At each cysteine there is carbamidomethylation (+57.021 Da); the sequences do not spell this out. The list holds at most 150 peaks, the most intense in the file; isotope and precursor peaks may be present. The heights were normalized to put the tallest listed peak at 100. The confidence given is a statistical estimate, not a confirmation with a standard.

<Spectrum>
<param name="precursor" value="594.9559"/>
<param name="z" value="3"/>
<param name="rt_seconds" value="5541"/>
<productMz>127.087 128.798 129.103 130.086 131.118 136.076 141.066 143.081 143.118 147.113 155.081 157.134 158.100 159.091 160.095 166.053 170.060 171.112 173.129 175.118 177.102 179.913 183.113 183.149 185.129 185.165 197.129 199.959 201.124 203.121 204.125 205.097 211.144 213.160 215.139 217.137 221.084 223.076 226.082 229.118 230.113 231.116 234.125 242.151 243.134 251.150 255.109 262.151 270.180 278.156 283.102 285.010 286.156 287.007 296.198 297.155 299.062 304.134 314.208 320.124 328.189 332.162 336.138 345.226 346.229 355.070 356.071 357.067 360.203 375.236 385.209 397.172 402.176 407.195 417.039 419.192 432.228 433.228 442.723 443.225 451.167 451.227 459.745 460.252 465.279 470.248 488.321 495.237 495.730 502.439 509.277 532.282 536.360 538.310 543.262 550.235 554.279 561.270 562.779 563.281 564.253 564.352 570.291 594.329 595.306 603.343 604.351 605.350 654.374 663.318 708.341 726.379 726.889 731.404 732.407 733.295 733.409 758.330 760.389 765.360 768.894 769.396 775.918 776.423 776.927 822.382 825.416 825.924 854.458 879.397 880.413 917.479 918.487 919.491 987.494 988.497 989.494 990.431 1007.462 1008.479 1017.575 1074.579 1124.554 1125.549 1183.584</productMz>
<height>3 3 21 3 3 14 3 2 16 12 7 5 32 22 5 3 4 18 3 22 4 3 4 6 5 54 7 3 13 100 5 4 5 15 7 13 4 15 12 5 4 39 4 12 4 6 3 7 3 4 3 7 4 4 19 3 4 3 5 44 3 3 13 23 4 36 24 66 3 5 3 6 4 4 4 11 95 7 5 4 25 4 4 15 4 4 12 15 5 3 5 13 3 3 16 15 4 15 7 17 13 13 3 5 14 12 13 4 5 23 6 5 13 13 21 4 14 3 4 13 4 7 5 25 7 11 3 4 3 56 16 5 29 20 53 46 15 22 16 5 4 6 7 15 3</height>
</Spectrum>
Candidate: VIN(+0.98)GFMIQGGGFEPGMK - fairly confident, 95%
PTMs: deamidation on N3
Mass error: -1.2 ppm
Cleavages seen: 14 of 16
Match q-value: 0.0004
Source protein: Peptidyl-prolyl cis-trans isomerase B (ppiB, P23869)
Location: 44-60
Stretches of unproven order: V1-I2, P14-G15
Peak identities:
* 147.113 = y1
* 278.156 = y2
* 432.228 = y4
* 561.270 = y5
* 708.341 = y6
* 765.360 = y7
* 822.382 = y8
* 879.397 = y9
* 1007.462 = y10
* 213.160 = b2
* 328.189 = b3
* 385.209 = b4
* 532.282 = b5
* 663.318 = b6
* 129.103 = y1-H2O
* 130.086 = y1-NH3
* 543.262 = y5-H2O
* 990.431 = y10-NH3
* 185.165 = a2
* 320.124 = internal-N(+0.98)GF
* 336.138 = internal-GFM
* 451.167 = internal-N(+0.98)GFM
* 433.228 = y4 13C

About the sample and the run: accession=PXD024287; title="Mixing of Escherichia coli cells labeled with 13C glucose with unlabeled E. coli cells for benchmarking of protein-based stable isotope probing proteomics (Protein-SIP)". Material from Escherichia coli was analysed. Conditions of this sample: strain: K-12; material: cell pellet; medium: M9 minimal medium with glucose. The protease used was trypsin. The instrument in this experiment was Q Exactive Plus; ions were fragmented by HCD.